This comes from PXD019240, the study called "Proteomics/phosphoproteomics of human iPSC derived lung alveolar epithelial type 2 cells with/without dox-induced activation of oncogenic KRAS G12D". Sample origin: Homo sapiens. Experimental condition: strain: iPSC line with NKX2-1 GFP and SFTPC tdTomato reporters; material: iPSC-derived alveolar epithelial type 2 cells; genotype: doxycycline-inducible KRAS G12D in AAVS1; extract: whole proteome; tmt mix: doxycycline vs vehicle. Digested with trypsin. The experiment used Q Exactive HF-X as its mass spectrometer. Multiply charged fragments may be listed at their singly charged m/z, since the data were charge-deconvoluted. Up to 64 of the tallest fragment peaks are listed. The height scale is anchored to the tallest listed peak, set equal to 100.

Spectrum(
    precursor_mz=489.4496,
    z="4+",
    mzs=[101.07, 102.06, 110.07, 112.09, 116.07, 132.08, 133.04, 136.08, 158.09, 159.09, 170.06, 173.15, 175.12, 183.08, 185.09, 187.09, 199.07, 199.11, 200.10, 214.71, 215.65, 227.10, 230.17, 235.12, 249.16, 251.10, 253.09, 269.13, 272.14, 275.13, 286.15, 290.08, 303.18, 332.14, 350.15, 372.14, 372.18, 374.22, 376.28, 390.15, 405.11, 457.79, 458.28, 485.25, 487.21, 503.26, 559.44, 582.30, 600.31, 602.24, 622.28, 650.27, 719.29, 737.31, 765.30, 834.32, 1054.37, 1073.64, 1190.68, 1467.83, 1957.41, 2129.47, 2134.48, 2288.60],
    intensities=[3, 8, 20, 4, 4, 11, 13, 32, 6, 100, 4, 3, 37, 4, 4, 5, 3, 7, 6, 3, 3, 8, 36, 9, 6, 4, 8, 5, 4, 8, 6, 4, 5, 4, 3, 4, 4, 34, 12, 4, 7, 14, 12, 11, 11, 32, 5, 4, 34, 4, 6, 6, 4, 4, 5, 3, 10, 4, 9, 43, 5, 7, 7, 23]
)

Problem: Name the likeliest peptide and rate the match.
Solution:
#1 DPHHDYC(cam)EDWPEAQR: almost certain

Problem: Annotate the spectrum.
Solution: imm(Q) 101.07, imm(E) 102.06, imm(H) 110.07, imm(R-NH3) 112.09, imm(C(cam)) 133.04, imm(Y) 136.08, y1-NH3 158.09, imm(W) 159.09, y1 175.12, a2 185.09, int. PE-CO 199.11, int. AQ 200.10, int. PE 227.10, int. PH 235.12, int. HD 253.09, int. HH 275.13, y2-NH3 286.15, int. C(cam)E 290.08, y2 303.18, b3-H2O 332.14, b3 350.15, int. PHH 372.18, y3 374.22, int. HHD 390.15, int. C(cam)ED 405.11, y4-H2O 485.25, b4 487.21, y4 503.26, y5-H2O 582.30, y5 600.31, b5 602.24, int. PHHDY 650.27, a6 737.31, b6 765.30, b8 1054.37

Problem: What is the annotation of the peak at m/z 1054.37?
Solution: The peak at m/z 1054.37 is b8: the first 8 residues (DPHHDYCE), charge 1+.

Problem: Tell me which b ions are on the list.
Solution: b3, b4, b5, b6 and b8.

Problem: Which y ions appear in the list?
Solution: y1, y2, y3, y4 and y5.

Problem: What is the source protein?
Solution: ER membrane protein complex subunit 8 (EMC8, O43402), residues 155 to 169.